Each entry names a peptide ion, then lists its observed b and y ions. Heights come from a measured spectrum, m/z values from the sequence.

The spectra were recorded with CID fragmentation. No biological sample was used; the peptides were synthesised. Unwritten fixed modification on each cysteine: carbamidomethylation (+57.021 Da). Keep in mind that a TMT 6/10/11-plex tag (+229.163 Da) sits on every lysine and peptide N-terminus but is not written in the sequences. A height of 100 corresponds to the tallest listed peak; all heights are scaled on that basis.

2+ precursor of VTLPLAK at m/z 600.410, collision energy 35
(657.45 100) "y4"
(543.37 50) "b3"
(871.58 40) "y6"
(430.29 35) "b2"
(329.24 24) "b1"
(770.53 16) "y5"
(376.28 15) "y1"
(447.31 14) "y2"
(753.51 7) "b5"
(824.54 7) "b6"
(560.40 4) "y3"
(640.42 3) "b4"

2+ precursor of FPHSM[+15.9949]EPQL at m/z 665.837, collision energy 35
(600.29 100) "b8^2"
(974.46 47) "b6"
(357.21 35) "y3"
(611.35 20) "b3"
(536.26 17) "b7^2"
(487.73 15) "b6^2"
(377.24 9) "b1"
(845.42 7) "b5"
(954.43 7) "y8"
(698.38 5) "b4"
(486.26 4) "y4"
(720.32 4) "y6"
(349.69 3) "b4^2"
(423.21 3) "b5^2"
(260.16 2) "y2"
(474.29 1) "b2"

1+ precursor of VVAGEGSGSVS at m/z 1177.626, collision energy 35
(1072.58 100) "b10"
(973.52 67) "b9"
(685.41 36) "b5"
(829.46 23) "b7"
(886.48 21) "b8"
(499.34 20) "b3"
(428.31 16) "b2"
(742.43 16) "b6"
(556.37 13) "b4"
(329.24 2) "b1"
(849.39 2) "y10"
(493.23 1) "y6"
(679.29 1) "y8"
(750.33 1) "y9"

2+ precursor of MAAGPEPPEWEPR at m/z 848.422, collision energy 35
(910.44 100) "y7"
(786.40 92) "b6"
(1193.56 29) "y10"
(503.28 28) "b3"
(1424.67 25) "b11"
(587.29 24) "y4"
(432.25 23) "b2"
(560.31 22) "b4"
(1109.55 19) "b9"
(1136.54 19) "y9"
(272.17 18) "y2"
(1335.63 18) "y12"
(361.21 17) "b1"
(1264.60 16) "y11"
(813.39 5) "y6"
(1295.63 4) "b10"
(716.34 3) "y5"
(883.45 3) "b7"
(657.36 2) "b5"
(401.21 1) "y3"
(1039.48 1) "y8"
(1521.72 1) "b12"

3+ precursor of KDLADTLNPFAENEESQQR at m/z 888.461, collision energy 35
(665.39 100) "b8^2"
(501.31 58) "b5^2"
(1334.60 56) "y11"
(667.80 43) "y11^2"
(608.37 38) "b7^2"
(1329.78 30) "b8"
(1090.48 29) "y9"
(787.45 27) "b10^2"
(551.83 24) "b6^2"
(351.73 21) "b2^2"
(1019.44 21) "y8"
(713.92 17) "b9^2"
(647.31 15) "y5"
(822.97 14) "b11^2"
(1448.64 14) "y12"
(518.27 12) "y4"
(1001.60 11) "b5"
(1009.04 11) "b14^2"
(1073.56 11) "b15^2"
(1215.73 10) "b7"
(1237.54 9) "y10"
(1662.77 9) "y14"
(776.35 8) "y6"
(944.51 8) "b13^2"
(724.82 7) "y12^2"
(443.79 6) "b4^2"
(1117.07 5) "b16^2"
(408.27 4) "b3^2"
(702.46 4) "b2"
(1102.65 4) "b6"
(303.18 3) "y2"
(431.24 3) "y3"
(815.54 3) "b3"
(1181.10 3) "b17^2"
(445.70 2) "y7^2"
(619.28 2) "y10^2"
(1245.13 2) "b18^2"
(545.74 1) "y9^2"
(587.43 1) "b1"
(1561.72 1) "y13"
(1961.92 1) "y17"

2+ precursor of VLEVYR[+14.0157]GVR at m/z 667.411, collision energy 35
(571.37 100) "b3"
(1159.70 59) "b8"
(580.36 54) "b8^2"
(763.46 50) "y6"
(329.24 43) "b1"
(1005.58 33) "y8"
(833.50 28) "b5"
(442.32 27) "b2"
(502.31 21) "b6^2"
(1003.61 19) "b6"
(331.21 17) "y3"
(670.43 17) "b4"
(892.50 15) "y7"
(503.30 11) "y8^2"
(530.82 7) "b7^2"
(382.23 5) "y6^2"
(501.33 5) "y4"
(446.75 4) "y7^2"
(1060.64 4) "b7"
(274.19 3) "y2"
(332.70 3) "y5^2"

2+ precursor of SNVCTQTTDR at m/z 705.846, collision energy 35
(1236.57 100) "b9"
(690.34 40) "b4"
(530.31 38) "b3"
(919.45 35) "b6"
(881.38 30) "y7"
(431.25 28) "b2"
(1094.49 26) "y9"
(791.39 22) "b5"
(1020.50 20) "b7"
(980.45 18) "y8"
(721.35 12) "y6"
(317.20 11) "b1"
(492.24 9) "y4"
(1121.55 6) "b8"
(620.30 5) "y5"
(391.19 4) "y3"
(290.15 2) "y2"
(547.75 2) "y9^2"
(310.65 1) "y5^2"

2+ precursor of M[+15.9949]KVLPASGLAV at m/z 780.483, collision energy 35
(686.43 100) "b9^2"
(721.94 77) "b10^2"
(629.88 39) "b8^2"
(946.62 27) "b4"
(614.35 21) "y7"
(601.37 11) "b7^2"
(557.86 7) "b6^2"
(833.53 6) "b3"
(727.43 4) "y8"
(1114.71 3) "b6"
(592.38 2) "y10^2"
(734.46 2) "b2"
(1183.76 2) "y10"
(446.26 1) "y5"
(522.34 1) "b5^2"
(1201.74 1) "b7"

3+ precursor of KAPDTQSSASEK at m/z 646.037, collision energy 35
(435.78 100) "b4^2"
(637.36 70) "b8^2"
(639.82 44) "y10^2"
(592.35 34) "y3"
(1066.56 31) "y8"
(550.33 29) "b6^2"
(837.45 20) "y6"
(750.42 19) "y5"
(663.39 18) "y4"
(593.85 17) "b7^2"
(376.28 16) "y1"
(672.88 14) "b9^2"
(505.32 9) "y2"
(587.43 7) "b1"
(486.30 6) "b5^2"
(591.30 5) "y9^2"
(716.40 5) "b10^2"
(329.74 4) "b2^2"
(658.47 4) "b2"
(780.92 4) "b11^2"
(870.54 4) "b4"
(1278.64 4) "y10"
(483.26 2) "y7^2"
(533.78 2) "y8^2"
(675.34 2) "y11^2"
(965.51 2) "y7"
(971.59 2) "b5"
(1099.65 2) "b6"

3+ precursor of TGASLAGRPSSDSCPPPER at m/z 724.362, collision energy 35
(665.35 100) "b12^2"
(842.38 51) "y7"
(788.88 24) "b14^2"
(998.98 23) "b18^2"
(595.32 17) "y5"
(1228.53 13) "y11"
(472.28 10) "b8^2"
(920.93 10) "y18^2"
(659.39 7) "b5"
(546.31 6) "b4"
(708.87 6) "b13^2"
(730.43 5) "b6"
(837.41 5) "b15^2"
(459.28 4) "b3"
(755.35 3) "y6"
(787.45 3) "b7"
(331.22 2) "b1"
(388.24 2) "b2"
(498.27 2) "y4"
(607.84 2) "b11^2"
(614.77 2) "y11^2"
(692.82 2) "y12^2"
(756.85 2) "y14^2"
(813.39 2) "y15^2"
(856.90 2) "y16^2"
(892.42 2) "y17^2"
(943.55 2) "b8"
(957.41 2) "y8"
(401.21 1) "y3"
(885.94 1) "b16^2"
(1044.44 1) "y9"
(1329.70 1) "b12"

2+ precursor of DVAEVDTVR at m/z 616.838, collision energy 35
(858.44 100) "b6"
(375.24 73) "y3"
(644.35 39) "b4"
(589.33 24) "y5"
(345.20 19) "b1"
(888.48 18) "y8"
(515.30 13) "b3"
(743.41 13) "b5"
(789.41 13) "y7"
(959.49 11) "b7"
(444.27 9) "b2"
(1058.56 8) "b8"
(718.37 5) "y6"
(175.12 3) "y1"
(274.19 3) "y2"
(490.26 3) "y4"

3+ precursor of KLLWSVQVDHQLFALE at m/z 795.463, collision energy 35
(1062.62 100) "b14^2"
(953.57 41) "b12^2"
(1027.10 41) "b13^2"
(764.47 32) "b9^2"
(897.03 23) "b11^2"
(1119.16 18) "b15^2"
(833.00 14) "b10^2"
(592.33 9) "y5"
(593.39 9) "b6^2"
(657.42 9) "b7^2"
(407.30 5) "b3^2"
(543.86 5) "b5^2"
(600.31 5) "y10^2"
(706.96 5) "b8^2"

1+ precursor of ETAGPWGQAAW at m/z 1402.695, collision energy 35
(1198.61 100) "b10"
(1127.57 78) "b9"
(1056.53 70) "b8"
(871.45 22) "b6"
(928.47 19) "b7"
(588.32 13) "b4"
(872.40 10) "y8"
(531.30 9) "b3"
(815.38 6) "y7"
(460.26 5) "b2"
(685.37 4) "b5"
(1044.49 4) "y10"
(943.44 2) "y9"

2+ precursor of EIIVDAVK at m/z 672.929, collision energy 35
(546.38 100) "y3"
(799.48 84) "b5"
(585.38 39) "b3"
(472.30 37) "b2"
(359.21 35) "b1"
(376.28 33) "y1"
(760.48 31) "y5"
(873.56 29) "y6"
(661.41 23) "y4"
(986.64 20) "y7"
(684.45 16) "b4"
(870.51 16) "b6"
(969.58 16) "b7"
(475.34 13) "y2"
(331.21 10) "y4^2"